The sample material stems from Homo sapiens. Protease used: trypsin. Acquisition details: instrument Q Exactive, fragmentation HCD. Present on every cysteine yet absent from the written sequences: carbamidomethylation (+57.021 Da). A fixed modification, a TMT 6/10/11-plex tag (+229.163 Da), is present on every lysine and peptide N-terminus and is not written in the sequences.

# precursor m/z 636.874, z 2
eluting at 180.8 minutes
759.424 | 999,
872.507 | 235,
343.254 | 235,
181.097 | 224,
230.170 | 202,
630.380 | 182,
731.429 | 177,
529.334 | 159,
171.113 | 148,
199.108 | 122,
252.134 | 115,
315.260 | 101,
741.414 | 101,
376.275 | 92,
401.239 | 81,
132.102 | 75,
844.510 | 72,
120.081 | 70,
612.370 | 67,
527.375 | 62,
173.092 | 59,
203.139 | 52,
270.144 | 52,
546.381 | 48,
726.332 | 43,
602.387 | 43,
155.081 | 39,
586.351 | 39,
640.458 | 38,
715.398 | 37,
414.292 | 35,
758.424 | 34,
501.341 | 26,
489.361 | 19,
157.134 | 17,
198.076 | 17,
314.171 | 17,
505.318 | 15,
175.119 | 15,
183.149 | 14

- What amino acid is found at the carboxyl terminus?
  Leucine or isoleucine, L/I.

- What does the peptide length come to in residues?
  Residues: 9.

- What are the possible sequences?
  LWTEIPTAI
Confidence: 99%
Other possibilities: none in contention

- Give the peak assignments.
  - y1+, 132.102
- internal TA-H2O, 155.081
- internal PT-CO, 171.113
- internal TA, 173.092
- internal PT-H2O, 181.097
- internal PT, 199.108
- y2+, 203.139
- intact tag, 230.170
- internal PTA-H2O, 252.134
- internal PTA, 270.144
- a1+, 315.260
- b1+, 343.254
- y4+, 401.239
- a2+, 501.341
- b2+, 529.334
- a3+, 602.387
- b3-H2O+, 612.370
- b3+, 630.380
- a4+, 731.429
- b4-H2O+, 741.414
- b4+, 759.424
- a5+, 844.510
- b5+, 872.507

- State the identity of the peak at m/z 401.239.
  m/z 401.239 represents y4+, namely the last 4 residues (PTAI), charge 1+.

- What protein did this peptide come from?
  Inositol 1,4,5-trisphosphate-gated calcium channel ITPR3 (ITPR3, Q14573), residues 802 to 810.

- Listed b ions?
  b1, b2, b3, b4 and b5.

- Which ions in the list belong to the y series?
  y1, y2 and y4.